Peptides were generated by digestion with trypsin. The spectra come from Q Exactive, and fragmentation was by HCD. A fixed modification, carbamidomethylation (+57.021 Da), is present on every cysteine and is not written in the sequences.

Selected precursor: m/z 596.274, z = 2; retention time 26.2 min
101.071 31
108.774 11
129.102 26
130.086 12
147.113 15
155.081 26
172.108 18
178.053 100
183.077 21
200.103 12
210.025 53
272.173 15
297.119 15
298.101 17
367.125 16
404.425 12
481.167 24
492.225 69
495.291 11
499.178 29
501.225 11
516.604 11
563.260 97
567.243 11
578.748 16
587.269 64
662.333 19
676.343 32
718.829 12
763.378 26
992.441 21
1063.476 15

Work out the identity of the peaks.
m/z 147.11: y1
m/z 492.23: y4
m/z 563.26: y5
m/z 676.34: y6
m/z 763.38: y7
m/z 992.44: y9
m/z 1063.48: y10
m/z 200.10: b2
m/z 129.10: y1-H2O
m/z 130.09: y1-NH3
m/z 183.08: b2-NH3
m/z 297.12: b3-H2O
m/z 298.10: b3-NH3
m/z 499.18: b5-NH3
m/z 101.07: a1
m/z 172.11: a2
m/z 587.27: parent-H2O++

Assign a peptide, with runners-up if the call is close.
{"QADNSLAGCQK": "99%"}

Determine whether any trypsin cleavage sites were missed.
None were missed.

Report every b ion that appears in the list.
b2.

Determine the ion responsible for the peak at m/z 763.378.
The signal at m/z 763.378 is annotated y7: the last 7 residues (SLAGCQK), charge 1+.

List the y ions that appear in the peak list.
y1, y4, y5, y6, y7, y9 and y10.